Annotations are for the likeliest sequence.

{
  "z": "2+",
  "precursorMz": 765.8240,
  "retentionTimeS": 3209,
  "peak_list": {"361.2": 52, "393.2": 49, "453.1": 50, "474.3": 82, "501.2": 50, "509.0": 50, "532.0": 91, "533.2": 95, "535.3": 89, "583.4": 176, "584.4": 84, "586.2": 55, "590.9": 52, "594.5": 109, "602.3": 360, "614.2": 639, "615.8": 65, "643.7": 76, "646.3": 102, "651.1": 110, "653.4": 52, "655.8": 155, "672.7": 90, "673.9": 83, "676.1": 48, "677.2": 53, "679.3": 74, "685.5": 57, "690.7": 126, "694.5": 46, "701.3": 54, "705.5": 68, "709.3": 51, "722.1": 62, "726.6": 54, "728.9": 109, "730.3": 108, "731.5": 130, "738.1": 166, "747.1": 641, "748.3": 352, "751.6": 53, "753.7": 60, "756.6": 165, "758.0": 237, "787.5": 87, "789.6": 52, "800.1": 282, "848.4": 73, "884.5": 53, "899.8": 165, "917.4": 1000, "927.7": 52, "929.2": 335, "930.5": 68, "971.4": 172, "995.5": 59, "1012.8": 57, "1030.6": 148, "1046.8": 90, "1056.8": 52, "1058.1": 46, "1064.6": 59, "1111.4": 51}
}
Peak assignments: 474.3 (y4), 602.3 (y6 +GA), 731.5 (y7 +E), 917.4 (y8 +W), 1030.6 (y9 +L), 501.2 (b3 +YWC(triox)), 614.2 (b4 +L), 929.2 (b6 +WE), 586.2 (a4), 756.6 (precursor-H2O^2)
Peptide matches:
- YWC(triox)LWEGAQNGR [very likely, 85%]
Mods: trioxidation on C3 | Error: -1.5 ppm | Intensity explained: 35% | Bonds covered: 5 of 11 | From protein: Polymeric immunoglobulin receptor (PIGR, P01833) | Location: 383-394 | Residues the ladder does not order: Y1-C3, G7-A8, Q9-R12

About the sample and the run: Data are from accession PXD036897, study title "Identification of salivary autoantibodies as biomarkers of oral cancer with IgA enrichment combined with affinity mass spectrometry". The biological source of the sample is Homo sapiens. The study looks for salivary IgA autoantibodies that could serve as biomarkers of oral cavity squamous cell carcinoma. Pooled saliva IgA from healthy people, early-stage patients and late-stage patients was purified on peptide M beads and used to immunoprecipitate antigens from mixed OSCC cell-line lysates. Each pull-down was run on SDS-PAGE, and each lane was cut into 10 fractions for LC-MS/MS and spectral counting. Experimental condition: run type: fraction series; strain: OECM-1 and SCC4 cell lysate (mixed); material: antigens immunoprecipitated with salivary IgA; treatment: pull-down with pooled salivary IgA (peptide M beads); extract: SDS-PAGE in-gel tryptic digest; fraction: gel slice 04. Digestion of the proteins employed trypsin. MS/MS on LTQ Orbitrap XL, fragmentation by CID. Fragment tolerance: 0.5 m/z.